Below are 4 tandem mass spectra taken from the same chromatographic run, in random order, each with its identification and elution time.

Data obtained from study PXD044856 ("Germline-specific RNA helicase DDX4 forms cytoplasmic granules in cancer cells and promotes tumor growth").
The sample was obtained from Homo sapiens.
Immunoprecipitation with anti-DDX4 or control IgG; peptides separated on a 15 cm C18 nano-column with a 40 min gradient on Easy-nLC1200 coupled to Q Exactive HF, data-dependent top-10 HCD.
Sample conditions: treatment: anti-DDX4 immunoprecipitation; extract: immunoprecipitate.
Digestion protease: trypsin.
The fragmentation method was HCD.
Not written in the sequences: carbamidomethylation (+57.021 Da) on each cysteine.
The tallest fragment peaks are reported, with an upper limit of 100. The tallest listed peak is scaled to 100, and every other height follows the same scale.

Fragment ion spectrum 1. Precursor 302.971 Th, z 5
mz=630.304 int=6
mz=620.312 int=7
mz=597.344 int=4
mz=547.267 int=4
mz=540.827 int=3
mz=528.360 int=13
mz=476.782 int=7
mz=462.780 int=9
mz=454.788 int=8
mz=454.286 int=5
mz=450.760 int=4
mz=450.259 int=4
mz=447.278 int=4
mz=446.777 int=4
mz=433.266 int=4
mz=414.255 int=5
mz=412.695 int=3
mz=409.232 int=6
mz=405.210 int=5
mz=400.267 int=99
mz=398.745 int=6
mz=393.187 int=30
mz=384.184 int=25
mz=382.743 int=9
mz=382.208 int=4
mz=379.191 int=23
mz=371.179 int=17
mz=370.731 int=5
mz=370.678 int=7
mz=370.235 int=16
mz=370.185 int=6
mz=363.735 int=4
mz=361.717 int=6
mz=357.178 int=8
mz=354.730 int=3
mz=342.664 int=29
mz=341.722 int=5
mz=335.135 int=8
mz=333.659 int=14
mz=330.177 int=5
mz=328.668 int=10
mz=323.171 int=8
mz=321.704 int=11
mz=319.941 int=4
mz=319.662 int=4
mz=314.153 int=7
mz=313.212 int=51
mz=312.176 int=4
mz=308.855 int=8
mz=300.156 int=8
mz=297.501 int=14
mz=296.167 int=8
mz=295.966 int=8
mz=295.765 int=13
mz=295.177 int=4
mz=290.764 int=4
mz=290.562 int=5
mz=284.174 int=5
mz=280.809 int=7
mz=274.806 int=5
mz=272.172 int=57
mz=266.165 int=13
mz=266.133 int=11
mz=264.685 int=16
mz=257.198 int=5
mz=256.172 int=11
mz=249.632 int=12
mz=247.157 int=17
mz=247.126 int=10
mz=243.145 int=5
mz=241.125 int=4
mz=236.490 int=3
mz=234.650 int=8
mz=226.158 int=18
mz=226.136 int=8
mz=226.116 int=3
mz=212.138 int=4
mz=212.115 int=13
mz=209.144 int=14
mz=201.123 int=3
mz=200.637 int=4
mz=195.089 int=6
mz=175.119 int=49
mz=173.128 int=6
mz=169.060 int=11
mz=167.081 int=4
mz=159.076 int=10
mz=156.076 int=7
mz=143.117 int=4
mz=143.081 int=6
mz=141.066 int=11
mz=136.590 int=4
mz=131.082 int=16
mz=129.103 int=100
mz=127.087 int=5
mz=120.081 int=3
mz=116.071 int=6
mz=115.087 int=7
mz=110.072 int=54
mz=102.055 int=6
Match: HGFREGTTPKPKR
Conf.: 0.99
Fragment assignments: 400.27 y3, 110.07 immonium H, 313.21 y5²⁺, 175.12 y1, 393.19 b7²⁺, 342.66 b6²⁺, 384.18 b7-H2O²⁺, 264.69 y4²⁺, 209.14 y5³⁺, 333.66 b6-H2O²⁺, 528.36 y4, 249.63 b4²⁺, 256.17 y4-NH3²⁺, 357.18 int(GTTP), 300.16 int(TTP), 314.15 b5²⁺, 195.09 b2, 102.06 immonium E, 414.26 y7²⁺, 363.74 y6²⁺, 200.64 y3²⁺, 120.08 immonium F, 354.73 y6-H2O²⁺
RT: 7.7 min

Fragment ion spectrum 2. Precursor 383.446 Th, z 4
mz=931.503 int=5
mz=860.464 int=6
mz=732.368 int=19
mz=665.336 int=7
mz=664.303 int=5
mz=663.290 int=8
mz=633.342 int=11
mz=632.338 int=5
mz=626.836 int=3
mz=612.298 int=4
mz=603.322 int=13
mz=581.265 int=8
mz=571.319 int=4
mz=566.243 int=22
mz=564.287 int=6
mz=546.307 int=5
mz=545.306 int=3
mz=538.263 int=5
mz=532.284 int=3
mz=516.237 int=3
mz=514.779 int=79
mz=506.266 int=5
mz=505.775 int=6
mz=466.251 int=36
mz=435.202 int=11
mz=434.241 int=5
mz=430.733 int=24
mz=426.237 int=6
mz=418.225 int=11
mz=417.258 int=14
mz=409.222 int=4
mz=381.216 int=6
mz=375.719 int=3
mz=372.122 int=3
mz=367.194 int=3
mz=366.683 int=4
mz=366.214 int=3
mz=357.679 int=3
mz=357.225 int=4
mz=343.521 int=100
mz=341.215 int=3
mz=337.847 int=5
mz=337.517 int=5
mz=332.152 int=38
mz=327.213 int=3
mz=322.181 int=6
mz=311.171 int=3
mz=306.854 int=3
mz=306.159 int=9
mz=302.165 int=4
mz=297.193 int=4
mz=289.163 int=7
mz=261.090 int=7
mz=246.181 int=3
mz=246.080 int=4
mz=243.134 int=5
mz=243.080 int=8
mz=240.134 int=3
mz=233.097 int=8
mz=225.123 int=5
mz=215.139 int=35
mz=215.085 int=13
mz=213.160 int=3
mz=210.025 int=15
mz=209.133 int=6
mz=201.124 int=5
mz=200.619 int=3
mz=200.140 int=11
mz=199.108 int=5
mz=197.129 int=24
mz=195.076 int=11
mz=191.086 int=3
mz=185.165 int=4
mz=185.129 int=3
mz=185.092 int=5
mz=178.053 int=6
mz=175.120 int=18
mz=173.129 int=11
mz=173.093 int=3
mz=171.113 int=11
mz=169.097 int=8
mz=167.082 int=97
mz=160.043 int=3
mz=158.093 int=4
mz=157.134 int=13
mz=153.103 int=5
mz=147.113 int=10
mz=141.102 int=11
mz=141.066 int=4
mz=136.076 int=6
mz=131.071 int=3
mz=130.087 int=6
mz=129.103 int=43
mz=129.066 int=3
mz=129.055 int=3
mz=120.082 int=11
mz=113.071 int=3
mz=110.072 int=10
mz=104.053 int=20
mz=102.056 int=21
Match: EMELPAKEADKNR
Conf.: 0.99
Fragment assignments: 343.52 y9³⁺, 514.78 y9²⁺, 466.25 y8²⁺, 215.14 int(EL-CO), 430.73 y7²⁺, 102.06 a1, 104.05 immonium M, 732.37 y6, 175.12 y1, 417.26 y3, 603.32 y5, 141.10 int(PA-CO), 200.14 int(AK), 243.08 b2-H2O, 233.10 a2, 169.10 int(PA), 289.16 y2, 261.09 b2, 860.46 y7, 381.22 y10³⁺, 426.24 int(PAKE), 505.78 y9-H2O²⁺, 209.13 y3²⁺, 243.13 int(EL), 506.27 y9-NH3²⁺, 931.50 y8, 225.12 int(EL-H2O), 302.17 y5²⁺, 366.68 y6²⁺, 571.32 y10²⁺, 612.30 int(PAKEAD), 297.19 int(PAK), 158.09 y1-NH3, 532.28 y4, 200.62 y3-NH3²⁺, 372.12 b3-H2O, 357.68 y6-H2O²⁺, 626.84 y11-H2O²⁺, 311.17 y8³⁺
RT: 12.3 min

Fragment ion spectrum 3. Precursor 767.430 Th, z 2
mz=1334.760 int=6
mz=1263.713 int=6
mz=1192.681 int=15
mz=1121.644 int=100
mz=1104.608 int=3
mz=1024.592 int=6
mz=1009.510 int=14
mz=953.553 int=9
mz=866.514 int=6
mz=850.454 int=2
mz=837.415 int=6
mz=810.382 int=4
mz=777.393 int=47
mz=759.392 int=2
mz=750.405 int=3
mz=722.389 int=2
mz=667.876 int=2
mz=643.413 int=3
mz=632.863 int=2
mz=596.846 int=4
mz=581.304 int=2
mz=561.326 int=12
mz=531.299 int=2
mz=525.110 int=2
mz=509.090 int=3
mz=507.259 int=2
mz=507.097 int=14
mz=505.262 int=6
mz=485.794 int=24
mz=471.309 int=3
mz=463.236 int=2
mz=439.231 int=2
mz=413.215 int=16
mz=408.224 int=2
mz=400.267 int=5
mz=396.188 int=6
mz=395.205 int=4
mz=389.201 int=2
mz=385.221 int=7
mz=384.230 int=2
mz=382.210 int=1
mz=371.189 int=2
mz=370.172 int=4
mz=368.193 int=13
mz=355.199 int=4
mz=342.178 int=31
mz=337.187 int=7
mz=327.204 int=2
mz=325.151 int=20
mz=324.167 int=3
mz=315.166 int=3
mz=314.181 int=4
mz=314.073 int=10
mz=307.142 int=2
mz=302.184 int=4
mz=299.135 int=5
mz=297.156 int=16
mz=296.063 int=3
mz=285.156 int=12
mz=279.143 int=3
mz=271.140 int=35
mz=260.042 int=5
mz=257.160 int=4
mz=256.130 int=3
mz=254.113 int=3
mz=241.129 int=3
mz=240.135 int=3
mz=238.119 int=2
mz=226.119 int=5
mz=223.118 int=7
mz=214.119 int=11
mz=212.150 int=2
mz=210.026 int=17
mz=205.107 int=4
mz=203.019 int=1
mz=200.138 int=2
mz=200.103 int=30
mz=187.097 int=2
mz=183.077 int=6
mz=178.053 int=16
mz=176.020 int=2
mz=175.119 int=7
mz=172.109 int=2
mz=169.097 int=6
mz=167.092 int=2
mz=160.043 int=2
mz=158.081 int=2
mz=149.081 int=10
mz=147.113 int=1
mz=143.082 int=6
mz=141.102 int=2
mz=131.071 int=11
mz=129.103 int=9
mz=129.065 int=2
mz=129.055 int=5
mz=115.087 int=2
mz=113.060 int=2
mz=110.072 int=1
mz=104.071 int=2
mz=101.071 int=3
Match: AQAAAPASVPAQAPKR
Conf.: 0.99
Fragment assignments: 1121.64 y11, 271.14 b3, 342.18 b4, 200.10 b2, 325.15 b4-NH3, 413.22 b5, 297.16 int(PAQ), 1192.68 y12, 368.19 int(PAQA), 561.33 y11²⁺, 214.12 int(AAA), 953.55 y9, 385.22 a5, 175.12 y1, 143.08 int(AA), 169.10 int(AP), 183.08 b2-NH3, 1024.59 y10, 396.19 b5-NH3, 866.51 y8, 1263.71 y13, 1334.76 y14, 400.27 y3, 314.18 a4, 355.20 int(PASV), 395.21 b5-H2O, 596.85 y12²⁺, 256.13 int(PAS), 471.31 y4, 254.11 b3-NH3, 240.14 int(AAP), 1104.61 y11-NH3, 324.17 b4-H2O, 101.07 immonium Q, 238.12 int(PAS-H2O), 141.10 int(AP-CO), 581.30 b7, 115.09 int(AA-CO), 667.88 y14²⁺, 172.11 a2
RT: 12.3 min

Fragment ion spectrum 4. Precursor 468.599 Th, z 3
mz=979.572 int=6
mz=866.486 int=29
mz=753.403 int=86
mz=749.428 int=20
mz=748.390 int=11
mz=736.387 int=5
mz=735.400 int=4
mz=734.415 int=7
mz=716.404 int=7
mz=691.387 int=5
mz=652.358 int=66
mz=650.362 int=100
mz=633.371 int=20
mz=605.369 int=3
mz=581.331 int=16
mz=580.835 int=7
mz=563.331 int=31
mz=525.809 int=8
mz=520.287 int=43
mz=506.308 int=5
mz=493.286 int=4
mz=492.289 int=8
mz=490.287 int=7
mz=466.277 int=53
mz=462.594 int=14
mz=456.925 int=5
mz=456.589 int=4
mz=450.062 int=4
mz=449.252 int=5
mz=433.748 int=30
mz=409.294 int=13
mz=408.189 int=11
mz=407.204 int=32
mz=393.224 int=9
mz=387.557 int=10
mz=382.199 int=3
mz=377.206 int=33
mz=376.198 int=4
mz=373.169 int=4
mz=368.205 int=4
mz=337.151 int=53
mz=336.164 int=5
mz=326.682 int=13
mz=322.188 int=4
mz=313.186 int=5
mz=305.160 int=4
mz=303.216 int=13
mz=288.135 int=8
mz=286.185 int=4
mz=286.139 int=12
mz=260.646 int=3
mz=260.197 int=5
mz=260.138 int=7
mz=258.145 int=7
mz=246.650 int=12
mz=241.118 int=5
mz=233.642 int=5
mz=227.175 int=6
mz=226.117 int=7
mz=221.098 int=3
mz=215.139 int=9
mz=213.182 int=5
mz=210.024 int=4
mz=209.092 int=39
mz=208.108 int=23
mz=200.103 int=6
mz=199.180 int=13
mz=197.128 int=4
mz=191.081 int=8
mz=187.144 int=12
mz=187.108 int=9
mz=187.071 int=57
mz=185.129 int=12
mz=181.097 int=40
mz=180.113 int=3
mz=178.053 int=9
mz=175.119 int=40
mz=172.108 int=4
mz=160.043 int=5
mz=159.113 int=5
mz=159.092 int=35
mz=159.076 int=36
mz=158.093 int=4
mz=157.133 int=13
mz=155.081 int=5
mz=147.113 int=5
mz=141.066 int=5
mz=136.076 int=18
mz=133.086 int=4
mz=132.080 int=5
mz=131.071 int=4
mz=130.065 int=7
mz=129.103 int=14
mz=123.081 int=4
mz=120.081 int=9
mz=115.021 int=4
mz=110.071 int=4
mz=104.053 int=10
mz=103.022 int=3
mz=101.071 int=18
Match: QPQAIITWYKR
Conf.: 0.99
Fragment assignments: 753.40 y5, 652.36 y4, 337.15 b3-NH3, 466.28 y3, 520.29 b5-H2O, 175.12 y1, 209.09 b2-NH3, 159.09 immonium W, 377.21 y5²⁺, 407.20 b4-H2O, 433.75 y6²⁺, 866.49 y6, 208.11 b2-H2O, 633.37 b6-H2O, 101.07 a1, 136.08 immonium Y, 462.59 parent-H2O³⁺, 199.18 int(II-CO), 303.22 y2, 326.68 y4²⁺, 157.13 int(AI-CO), 187.14 int(IT-CO), 185.13 int(AI), 408.19 b4-NH3, 215.14 int(IT), 525.81 y8²⁺, 288.14 int(TW), 580.84 y9-H2O²⁺, 490.29 y7²⁺, 260.14 int(TW-CO), 734.42 b7-H2O, 226.12 b2, 200.10 int(QA), 979.57 y7, 227.18 int(II), 313.19 int(QAI), 336.16 b3-H2O, 449.25 y3-NH3, 233.64 y3²⁺, 735.40 b7-NH3, 172.11 int(QA-CO), 197.13 int(IT-H2O), 158.09 y1-NH3, 286.19 y2-NH3
RT: 22.1 min